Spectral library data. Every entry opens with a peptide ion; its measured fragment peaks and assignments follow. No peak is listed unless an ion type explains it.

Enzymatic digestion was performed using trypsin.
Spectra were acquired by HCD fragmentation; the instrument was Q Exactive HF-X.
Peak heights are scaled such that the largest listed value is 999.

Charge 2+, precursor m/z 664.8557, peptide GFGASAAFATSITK
- 120.083/755 [imm F]
- 129.104/344 [y1-H2O]
- 177.105/921 [a2]
- 205.100/436 [b2]
- 262.122/999 [b3]
- 549.334/278 [y5]
- 620.374/351 [y6]
- 767.439/576 [y7]
- 838.476/657 [y8]
- 909.516/410 [y9]
- 996.549/807 [y10]
- 1124.607/348 [y12]
How sure: 0.99

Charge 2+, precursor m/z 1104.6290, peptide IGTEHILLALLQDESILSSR
- 175.122/232 [y1]
- 199.183/213 [internal IL-CO]
- 227.179/216 [internal IL]
- 349.187/168 [y3]
- 462.276/159 [y4]
- 510.274/261 [a5]
- 538.273/594 [b5]
- 623.354/214 [a6]
- 651.358/999 [b6]
- 764.439/739 [b7]
- 791.430/184 [y7]
- 877.528/507 [b8]
- 906.458/178 [y8]
- 948.571/486 [b9]
- 1034.519/448 [y9]
- 1061.648/308 [b10]
- 1096.100/239 [precursor-NH3++]
- 1147.616/632 [y10]
- 1174.715/280 [b11]
- 1260.698/591 [y11]
- 1331.728/858 [y12]
- 1444.796/522 [y13]
- 1557.899/652 [y14]
- 1670.968/293 [y15]
How sure: 0.99

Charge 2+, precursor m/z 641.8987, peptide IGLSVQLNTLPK
- 129.104/97 [y1-H2O]
- 143.120/163 [a2]
- 147.115/158 [y1]
- 159.115/124 [internal SV-CO]
- 171.115/511 [b2]
- 173.131/78 [internal LS-CO]
- 187.110/93 [internal SV]
- 201.126/170 [internal LS]
- 226.158/131 [y2-H2O]
- 240.138/104 [internal GLS-H2O]
- 244.169/999 [y2]
- 258.148/174 [internal GLS]
- 284.200/170 [b3]
- 315.171/67 [internal SVQ]
- 329.186/63 [internal LNT]
- 353.222/188 [b4-H2O]
- 371.233/109 [b4]
- 458.305/88 [y4]
- 572.348/250 [y5]
- 685.433/437 [y6]
- 795.481/70 [y7-H2O]
- 796.469/182 [y7-NH3]
- 813.492/690 [y7]
- 908.529/69 [b9-H2O]
- 912.563/419 [y8]
- 999.595/807 [y9]
- 1112.682/81 [y10]
- 1169.703/323 [y11]
How sure: 0.99

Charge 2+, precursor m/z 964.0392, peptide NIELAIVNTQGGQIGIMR
- 175.122/167 [y1]
- 185.131/96 [internal LA]
- 200.142/386 [a2]
- 215.142/114 [internal IE-CO]
- 228.137/570 [b2]
- 243.138/137 [internal IE]
- 298.216/108 [internal LAI]
- 306.164/206 [y2]
- 314.175/123 [internal ELA]
- 357.181/714 [b3]
- 427.263/93 [internal IELA]
- 470.267/412 [b4]
- 476.271/364 [y4]
- 524.282/195 [b5-NH3]
- 541.305/877 [b5]
- 589.357/142 [y5]
- 654.393/347 [b6]
- 753.466/108 [b7]
- 774.444/123 [y7]
- 831.462/418 [y8]
- 959.521/277 [y9]
- 1060.568/339 [y10]
- 1157.591/167 [y11-NH3]
- 1174.615/999 [y11]
- 1255.683/93 [y12-H2O]
- 1256.666/160 [y12-NH3]
- 1273.686/913 [y12]
- 1386.768/452 [y13]
- 1457.812/342 [y14]
How sure: 0.99

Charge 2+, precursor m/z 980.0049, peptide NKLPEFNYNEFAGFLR
- 175.121/54 [y1]
- 209.094/119 [internal PE-H2O]
- 225.137/51 [b2-H2O]
- 226.121/247 [b2-NH3]
- 227.104/66 [internal PE]
- 243.148/580 [b2]
- 338.223/363 [b3-H2O]
- 339.205/104 [b3-NH3]
- 356.234/831 [b3]
- 563.339/45 [y5]
- 710.412/65 [y6]
- 802.391/207 [y13++]
- 858.933/109 [y14++]
- 953.494/78 [y8]
- 971.487/60 [precursor-NH3++]
- 1116.562/69 [y9]
- 1230.607/105 [y10]
- 1377.670/106 [y11]
- 1603.775/999 [y13]
- 1716.861/86 [y14]
How sure: 0.99

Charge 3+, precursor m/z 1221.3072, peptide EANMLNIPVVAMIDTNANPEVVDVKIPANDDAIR
- 175.121/103 [y1]
- 297.123/233 [b3-H2O]
- 315.134/460 [b3]
- 359.179/142 [internal NML]
- 359.244/197 [y3]
- 367.238/104 [internal PVVA]
- 428.164/220 [b4-H2O]
- 446.176/243 [b4]
- 474.275/154 [y4]
- 498.282/111 [internal PVVAM]
- 531.267/88 [a5]
- 541.249/177 [b5-H2O]
- 542.239/119 [b5-NH3]
- 559.261/213 [b5]
- 655.295/93 [b6-H2O]
- 656.279/339 [b6-NH3]
- 673.306/326 [b6]
- 768.380/295 [b7-H2O]
- 769.367/497 [b7-NH3]
- 786.391/531 [b7]
- 871.438/995 [y8]
- 984.523/188 [y9]
- 1076.070/95 [y20++]
- 1112.619/132 [y10]
- 1211.689/309 [y11]
- 1255.648/102 [y23++]
- 1291.167/161 [y24++]
- 1430.254/99 [y27-NH3++]
- 1438.765/999 [y27++]
- 1552.328/117 [y29++]
- 1750.964/93 [y16]
How sure: 0.99